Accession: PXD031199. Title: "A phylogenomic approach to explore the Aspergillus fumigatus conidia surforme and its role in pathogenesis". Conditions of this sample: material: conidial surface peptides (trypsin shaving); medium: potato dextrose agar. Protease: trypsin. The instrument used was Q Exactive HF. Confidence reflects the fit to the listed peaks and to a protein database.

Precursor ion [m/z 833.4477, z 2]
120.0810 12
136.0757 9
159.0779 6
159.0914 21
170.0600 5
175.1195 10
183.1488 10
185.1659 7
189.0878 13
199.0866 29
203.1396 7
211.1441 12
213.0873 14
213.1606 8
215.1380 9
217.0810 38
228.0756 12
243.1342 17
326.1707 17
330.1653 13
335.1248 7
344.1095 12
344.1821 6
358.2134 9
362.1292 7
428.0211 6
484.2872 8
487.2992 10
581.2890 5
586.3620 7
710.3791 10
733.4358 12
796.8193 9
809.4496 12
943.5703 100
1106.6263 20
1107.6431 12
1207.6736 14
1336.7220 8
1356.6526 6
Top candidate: SEIETYPLFVQAIR
Estimated probability: 0.99
Molecular formula: C77H120N18O23
Calculated monoisotopic mass: 1664.8774 Da
Error: +2.1 ppm
Matched intensity: 63%
Bonds covered: 9 of 13
Observed mass: 1664.881 Da
Order taken from the database: S1-E2, P7-L8, Q11-I13
Peaks accounted for:
175.1195	y1
487.2992	y4
586.3620	y5
733.4358	y6
943.5703	y8
1106.6263	y9
1207.6736	y10
1336.7220	y11
217.0810	b2
330.1653	b3
189.0878	a2
183.1488	PL-CO internal
211.1441	PL internal
215.1380	EI-CO internal
243.1342	EI internal
326.1707	IET-H2O internal
344.1821	IET internal
358.2134	PLF internal
120.0810	imm(F)
136.0757	imm(Y)